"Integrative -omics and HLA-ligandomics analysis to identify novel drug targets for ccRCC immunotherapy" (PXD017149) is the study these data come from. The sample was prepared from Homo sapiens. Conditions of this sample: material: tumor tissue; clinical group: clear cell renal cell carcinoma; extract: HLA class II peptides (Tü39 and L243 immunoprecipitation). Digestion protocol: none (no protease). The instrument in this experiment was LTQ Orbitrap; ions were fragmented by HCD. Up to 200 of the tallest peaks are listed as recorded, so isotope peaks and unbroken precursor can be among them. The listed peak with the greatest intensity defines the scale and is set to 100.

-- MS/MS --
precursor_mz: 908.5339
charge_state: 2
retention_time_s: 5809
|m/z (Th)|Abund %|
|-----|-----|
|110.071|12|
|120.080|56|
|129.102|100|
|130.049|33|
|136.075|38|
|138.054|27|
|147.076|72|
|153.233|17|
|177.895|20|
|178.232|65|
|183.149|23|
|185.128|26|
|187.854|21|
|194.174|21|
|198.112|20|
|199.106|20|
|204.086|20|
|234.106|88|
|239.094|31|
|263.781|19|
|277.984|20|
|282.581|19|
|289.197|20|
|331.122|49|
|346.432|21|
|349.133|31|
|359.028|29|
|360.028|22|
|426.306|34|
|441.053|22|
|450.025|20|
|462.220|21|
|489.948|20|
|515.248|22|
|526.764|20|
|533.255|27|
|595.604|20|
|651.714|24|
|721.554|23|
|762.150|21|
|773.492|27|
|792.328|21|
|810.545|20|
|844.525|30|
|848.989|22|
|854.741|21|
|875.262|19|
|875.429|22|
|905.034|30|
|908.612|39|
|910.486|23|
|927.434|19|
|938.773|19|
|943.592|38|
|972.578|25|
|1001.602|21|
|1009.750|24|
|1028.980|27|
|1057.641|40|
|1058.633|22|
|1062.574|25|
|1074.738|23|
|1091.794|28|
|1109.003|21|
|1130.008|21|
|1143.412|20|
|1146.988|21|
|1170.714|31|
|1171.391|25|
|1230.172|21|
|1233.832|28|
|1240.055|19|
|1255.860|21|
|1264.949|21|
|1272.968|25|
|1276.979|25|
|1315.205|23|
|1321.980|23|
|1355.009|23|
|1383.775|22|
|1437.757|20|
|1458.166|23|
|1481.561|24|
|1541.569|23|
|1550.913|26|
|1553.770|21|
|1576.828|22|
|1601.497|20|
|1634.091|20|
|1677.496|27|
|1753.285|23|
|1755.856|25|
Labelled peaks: 147.076 is y1+ +Q, 234.106 is y2+ +S, 349.133 is y3+ +D, 462.220 is y4+ +I, 533.255 is y5+ +A, 426.306 is b4+, 773.492 is b7+ +FSL, 844.525 is b8+ +A, 943.592 is b9+ +V, 1057.641 is b10+ +N, 1170.714 is b11+ +L, 130.049 is y1-NH3+, 331.122 is y3-H2O+, 515.248 is y5-H2O+, 120.080 is immonium F
ID: VVKVFSLAVNLIAIDSQ
Confidence: confident, 99%
PTMs: none; Theoretical neutral mass: 1815.0506 Da; Measured neutral mass: 1815.053 Da; Order not shown by the fragments: V1-V4, F5-L7